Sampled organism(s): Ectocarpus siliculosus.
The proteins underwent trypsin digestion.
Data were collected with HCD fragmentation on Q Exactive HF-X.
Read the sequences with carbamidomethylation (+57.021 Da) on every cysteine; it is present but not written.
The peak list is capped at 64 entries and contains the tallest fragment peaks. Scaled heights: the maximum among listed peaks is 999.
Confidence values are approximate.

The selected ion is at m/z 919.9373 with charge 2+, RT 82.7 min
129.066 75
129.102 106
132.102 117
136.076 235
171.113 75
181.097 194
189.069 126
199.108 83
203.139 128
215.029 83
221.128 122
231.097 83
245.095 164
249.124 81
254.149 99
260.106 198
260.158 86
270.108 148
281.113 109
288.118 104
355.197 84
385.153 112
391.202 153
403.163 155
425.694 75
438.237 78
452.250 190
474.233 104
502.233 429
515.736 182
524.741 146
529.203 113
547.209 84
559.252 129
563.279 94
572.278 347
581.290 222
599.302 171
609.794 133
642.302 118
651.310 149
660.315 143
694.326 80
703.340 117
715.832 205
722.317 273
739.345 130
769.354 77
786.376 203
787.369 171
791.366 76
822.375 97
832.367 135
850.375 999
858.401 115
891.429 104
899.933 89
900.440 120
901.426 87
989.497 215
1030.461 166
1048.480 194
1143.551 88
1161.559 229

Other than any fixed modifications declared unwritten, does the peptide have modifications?
Yes. Mods: oxidation on M1.

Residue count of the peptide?
Residue count: 18.

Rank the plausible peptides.
M[+15.9949]PSAVGYQPTLGTEMGAL
Match confidence: 99%

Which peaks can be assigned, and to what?
129.066,internal GA
132.102,y1
136.076,imm Y
171.113,internal AV
181.097,b2-CH4SO
189.069,internal MG
199.108,internal PT
203.139,y2
231.097,internal TE
245.095,b2
260.106,internal MGA
260.158,y3
270.108,internal GTE-H2O
288.118,internal GTE
355.197,internal PSAV
385.153,b4-H2O
391.202,y4
403.163,b4
438.237,b5-CH4SO
502.233,b5
559.252,b6
599.302,internal PTLGTE
694.326,a7
722.317,b7
786.376,b8-CH4SO
822.375,a8
832.367,b8-H2O
850.375,b8
989.497,y10
1030.461,b10-H2O
1048.480,b10
1143.551,b11-H2O
1161.559,b11

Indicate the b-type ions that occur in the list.
b2, b4, b5, b6, b7, b8, b10 and b11.

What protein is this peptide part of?
ATP synthase subunit beta, chloroplastic (atpB, D1J7B4), residues 281 to 298.